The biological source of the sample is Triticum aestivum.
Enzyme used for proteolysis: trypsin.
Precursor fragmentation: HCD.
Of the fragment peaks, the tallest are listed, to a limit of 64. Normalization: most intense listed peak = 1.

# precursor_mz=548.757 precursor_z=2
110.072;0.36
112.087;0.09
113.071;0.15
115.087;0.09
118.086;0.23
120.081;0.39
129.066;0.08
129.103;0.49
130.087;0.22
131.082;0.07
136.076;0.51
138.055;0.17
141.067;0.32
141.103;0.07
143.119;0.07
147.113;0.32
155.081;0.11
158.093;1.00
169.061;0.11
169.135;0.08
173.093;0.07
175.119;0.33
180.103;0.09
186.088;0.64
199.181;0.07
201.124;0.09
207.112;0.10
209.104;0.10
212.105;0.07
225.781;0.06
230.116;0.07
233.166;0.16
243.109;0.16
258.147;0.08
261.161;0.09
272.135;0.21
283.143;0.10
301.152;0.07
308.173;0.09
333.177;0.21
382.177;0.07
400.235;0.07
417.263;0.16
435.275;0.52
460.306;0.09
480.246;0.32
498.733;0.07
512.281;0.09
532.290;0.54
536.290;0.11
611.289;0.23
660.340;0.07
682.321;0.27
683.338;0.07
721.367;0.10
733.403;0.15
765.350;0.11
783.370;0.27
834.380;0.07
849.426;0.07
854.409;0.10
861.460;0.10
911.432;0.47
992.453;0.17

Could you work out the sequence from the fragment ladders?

In neutral form, the 2+ precursor at m/z 548.757 has a mass of 1095.499 Da.

The y series goes from the C-terminus, and its starting value is water plus a proton (19.018):
y1 147.113: +128.095 = K
y 333.177: +186.064 = tentatively W, or A + D, or E + G, order unknown
y 480.246: +147.069 = F
y 611.289: +131.043 = M
y 682.321: +71.032 = A
y 783.370: +101.049 = T
y 854.409: +71.039 = A
y 911.432: +57.023 = G
Difference between MH+ and the last y ion: 185.07 = tentatively A + N, or G + Q, order unknown

b fragments, read from the N-terminus, starting with one proton (1.007):
b2 186.088: +185.081 = tentatively A + N, or G + Q, order unknown
b3 243.109: +57.021 = G

What the steps support is (185.081 Da)GATAMF(186.064 Da)K; they leave the rest open.

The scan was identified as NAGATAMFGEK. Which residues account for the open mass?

185.081 = NA (calculated 185.080)
186.064 = GE (calculated 186.064)
Peptide mass: 1095.502 Da (calculated).

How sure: 99%
Assignments: 120.081 immonium F, 129.066 internal AG, 129.103 y1-H2O, 130.087 y1-NH3, 147.113 y1, 155.081 internal AT-H2O, 158.093 a2, 169.061 b2-NH3, 173.093 internal AT, 186.088 b2, 212.105 internal GAT-H2O, 230.116 internal GAT, 243.109 b3, 258.147 y2-H2O, 301.152 internal AGAT, 333.177 y3, 480.246 y4, 611.289 y5, 682.321 y6, 783.370 y7, 854.409 y8, 911.432 y9